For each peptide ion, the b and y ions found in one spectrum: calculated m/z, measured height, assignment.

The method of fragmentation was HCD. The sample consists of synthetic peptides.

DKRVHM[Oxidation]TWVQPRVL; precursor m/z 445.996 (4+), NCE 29
(711.4512, 1.00) y6
(636.3576, 1.00) b5
(612.3828, 11.00) y5
(585.2979, 34.01) b9++
(535.7637, 42.99) b8++
(517.6052, 2.00) b12+++
(484.3242, 100.00) y4
(442.7240, 7.00) b7++
(392.2001, 1.00) b6++
(387.2714, 2.00) y3
(357.5115, 12.00) b8+++
(242.6657, 5.00) y4++
(132.1019, 7.00) y1

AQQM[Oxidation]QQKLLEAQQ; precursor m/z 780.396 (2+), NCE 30
(1360.6890, 2.30) y11
(1285.6569, 13.79) b11
(1214.6198, 3.45) b10
(1085.5771, 2.30) b9
(957.5364, 34.47) y8
(707.3614, 5.75) b12++
(643.3321, 6.90) b11++
(607.8135, 2.30) b10++
(603.2555, 26.44) b5
(479.2718, 4.60) y8++
(475.1969, 12.65) b4
(346.1721, 2.30) y3
(328.1616, 18.40) b3
(275.1350, 62.06) y2
(200.1030, 60.94) b2
(147.0764, 100.00) y1

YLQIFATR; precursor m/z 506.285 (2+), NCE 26
(848.4988, 10.00) y7
(735.4148, 100.00) y6
(607.3562, 58.01) y5
(518.2973, 3.00) b4
(494.2722, 45.00) y4
(424.7531, 4.00) y7++
(405.2133, 26.00) b3
(368.2110, 8.00) y6++
(347.2037, 13.00) y3
(277.1547, 27.00) b2
(276.1666, 6.00) y2
(247.6397, 5.00) y4++
(175.1190, 3.00) y1

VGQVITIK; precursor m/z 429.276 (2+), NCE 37
(758.4771, 40.99) y7
(701.4556, 5.00) y6
(573.3970, 29.00) y5
(474.3286, 45.00) y4
(384.2242, 2.00) b4
(361.2445, 83.98) y3
(285.1557, 100.00) b3
(260.1969, 43.99) y2
(157.0972, 31.01) b2
(147.1128, 71.00) y1

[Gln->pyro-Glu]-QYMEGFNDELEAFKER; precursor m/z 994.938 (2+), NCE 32
(1583.7336, 10.00) y13
(1454.6910, 36.01) y12
(1397.6696, 17.00) y11
(1250.6012, 58.01) y10
(1136.5582, 38.99) y9
(1021.5313, 40.99) y8
(968.3455, 6.00) b8
(892.4887, 42.99) y7
(857.8907, 6.00) y14++
(853.3185, 2.00) b7
(792.3704, 10.00) y13++
(779.4046, 56.98) y6
(739.2756, 8.00) b6
(727.8492, 23.00) y12++
(699.3384, 9.00) y11++
(650.3621, 73.00) y5
(625.8042, 14.00) y10++
(592.2072, 38.99) b5
(579.3250, 42.99) y4
(568.7828, 5.00) y9++
(535.1857, 23.00) b4
(511.2693, 3.00) y8++
(432.2565, 47.00) y3
(406.1431, 100.00) b3
(304.1616, 37.01) y2
(275.1026, 4.00) b2
(175.1190, 36.01) y1

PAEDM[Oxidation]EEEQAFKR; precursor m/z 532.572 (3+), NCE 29
(1146.4255, 2.00) b10
(1036.5059, 8.00) y8
(947.3299, 17.00) b8
(907.4632, 16.00) y7
(818.2873, 30.00) b7
(778.4206, 45.00) y6
(749.8276, 100.00) y12++
(714.3090, 62.99) y11++
(689.2447, 38.99) b6
(649.7877, 35.01) y10++
(649.3780, 58.98) y5
(592.2742, 42.99) y9++
(521.3195, 85.01) y4
(518.7565, 7.00) y8++
(454.2352, 16.00) y7++
(450.2823, 52.00) y3
(413.1667, 29.00) b4
(389.7140, 18.01) y6++
(325.1927, 15.00) y5++
(303.2139, 18.01) y2
(298.1397, 22.00) b3
(261.1634, 12.00) y4++
(225.6448, 3.00) y3++
(175.1190, 37.01) y1
(169.0972, 54.98) b2

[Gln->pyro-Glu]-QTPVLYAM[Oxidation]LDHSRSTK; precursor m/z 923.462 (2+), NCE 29
(1437.7155, 10.00) y12
(1324.6315, 33.01) y11
(1161.5681, 37.99) y10
(1090.5310, 16.00) y9
(943.4955, 18.01) y8
(903.4280, 4.00) b8
(850.4091, 13.00) b15++
(830.4115, 20.00) y7
(817.4219, 33.01) y14++
(799.8852, 3.00) b14++
(756.3926, 22.00) b7
(719.3614, 29.00) y12++
(715.3846, 58.01) y6
(685.3555, 28.00) b6
(662.8193, 25.00) y11++
(581.2877, 10.00) y10++
(578.3256, 17.00) y5
(522.2922, 66.02) b5
(491.2936, 5.00) y4
(409.2082, 100.00) b4
(335.1925, 6.00) y3
(310.1397, 17.00) b3
(248.1605, 3.00) y2
(147.1128, 10.00) y1